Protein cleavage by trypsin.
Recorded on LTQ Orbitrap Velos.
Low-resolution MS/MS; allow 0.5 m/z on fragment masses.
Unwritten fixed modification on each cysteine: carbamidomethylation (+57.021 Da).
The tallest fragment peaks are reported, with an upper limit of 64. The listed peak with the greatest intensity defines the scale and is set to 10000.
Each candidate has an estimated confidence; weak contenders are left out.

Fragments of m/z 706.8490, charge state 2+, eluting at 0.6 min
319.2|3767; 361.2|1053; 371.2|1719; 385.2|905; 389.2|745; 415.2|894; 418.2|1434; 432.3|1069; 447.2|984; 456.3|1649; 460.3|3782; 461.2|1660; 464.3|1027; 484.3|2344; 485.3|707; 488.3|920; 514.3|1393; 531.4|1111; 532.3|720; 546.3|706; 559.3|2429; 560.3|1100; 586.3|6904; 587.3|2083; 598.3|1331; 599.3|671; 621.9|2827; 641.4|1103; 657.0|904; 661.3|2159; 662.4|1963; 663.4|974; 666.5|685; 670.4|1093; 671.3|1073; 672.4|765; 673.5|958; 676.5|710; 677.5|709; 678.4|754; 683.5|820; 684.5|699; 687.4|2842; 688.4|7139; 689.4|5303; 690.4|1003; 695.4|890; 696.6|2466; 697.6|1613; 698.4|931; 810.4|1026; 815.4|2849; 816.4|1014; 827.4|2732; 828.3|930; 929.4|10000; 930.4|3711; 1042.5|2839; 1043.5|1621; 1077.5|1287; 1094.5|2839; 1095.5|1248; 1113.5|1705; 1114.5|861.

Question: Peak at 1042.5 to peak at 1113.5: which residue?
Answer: The gap equals 71.0 and corresponds to alanine (A), which has a residue mass of 71.0.

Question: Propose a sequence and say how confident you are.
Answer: VAEAINNDPAVGDK
Confidence: 99%

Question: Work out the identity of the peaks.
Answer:
- 319.2: y3
- 371.2: b4
- 418.2: y4
- 456.3: a5
- 484.3: b5
- 485.3: b5 iso1
- 586.3: y6
- 587.3: y6 iso1
- 598.3: b6
- 599.3: b6 iso1
- 621.9: y12²⁺
- 695.4: b7-NH3
- 810.4: b8-NH3
- 815.4: y8
- 816.4: y8 iso1
- 827.4: b8
- 828.3: b8 iso1
- 929.4: y9
- 930.4: y9 iso1
- 1042.5: y10
- 1043.5: y10 iso1
- 1077.5: b11-NH3
- 1094.5: b11
- 1113.5: y11
- 1114.5: y11 iso1

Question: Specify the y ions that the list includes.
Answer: y3, y4, y6, y8, y9, y10, y11 and y12.

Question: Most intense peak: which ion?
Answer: It is y9 at m/z 929.4: the last 9 residues (NNDPAVGDK), charge 1+.